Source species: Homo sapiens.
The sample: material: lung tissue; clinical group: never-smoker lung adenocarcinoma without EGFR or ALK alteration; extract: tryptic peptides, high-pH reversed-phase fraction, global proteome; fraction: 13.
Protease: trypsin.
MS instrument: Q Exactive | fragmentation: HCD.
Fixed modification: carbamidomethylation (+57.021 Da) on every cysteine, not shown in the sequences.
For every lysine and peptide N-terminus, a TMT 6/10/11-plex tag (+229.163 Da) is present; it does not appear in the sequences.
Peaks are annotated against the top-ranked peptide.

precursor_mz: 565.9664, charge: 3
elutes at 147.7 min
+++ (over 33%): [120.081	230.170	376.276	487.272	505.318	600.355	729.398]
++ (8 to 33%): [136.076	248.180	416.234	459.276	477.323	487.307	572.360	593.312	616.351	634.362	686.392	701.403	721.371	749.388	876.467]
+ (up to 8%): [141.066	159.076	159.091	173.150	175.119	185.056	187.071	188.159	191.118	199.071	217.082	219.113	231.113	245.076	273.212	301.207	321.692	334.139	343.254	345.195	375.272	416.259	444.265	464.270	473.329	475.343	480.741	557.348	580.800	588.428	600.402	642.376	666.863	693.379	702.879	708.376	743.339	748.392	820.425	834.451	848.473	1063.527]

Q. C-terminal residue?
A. The residue is lysine (K).

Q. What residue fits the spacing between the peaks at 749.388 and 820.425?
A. The gap is 71.037, which matches alanine (A), residue mass 71.037.

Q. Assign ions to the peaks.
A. 120.081 Imm-F, 159.076 int(DA-CO), 187.071 int(DA), 191.118 int(FA-CO), 217.082 int(DE-CO), 219.113 int(FA), 230.170 tag ion, 245.076 int(DE), 273.212 a1+, 301.207 b1+, 334.139 int(FAD), 376.276 y1+, 416.234 b2+, 459.276 a3+, 487.272 b3+, 487.307 y2-H2O+, 505.318 y2+, 572.360 a4+, 600.355 b4+, 616.351 y3-H2O+, 634.362 y3+, 701.403 a5+, 729.398 b5+, 749.388 y4+, 820.425 y5+, 848.473 a6+, 876.467 b6+

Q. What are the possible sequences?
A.
1) ADALEFADEEK, 0.99

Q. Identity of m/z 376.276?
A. m/z 376.276: y1+, the last residue (K), charge 1+.

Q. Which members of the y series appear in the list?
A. y1, y2, y3, y4 and y5.

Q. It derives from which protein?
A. Polynucleotide 5'-hydroxyl-kinase NOL9 (NOL9, Q5SY16), residues 475 to 485.

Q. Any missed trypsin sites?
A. None present.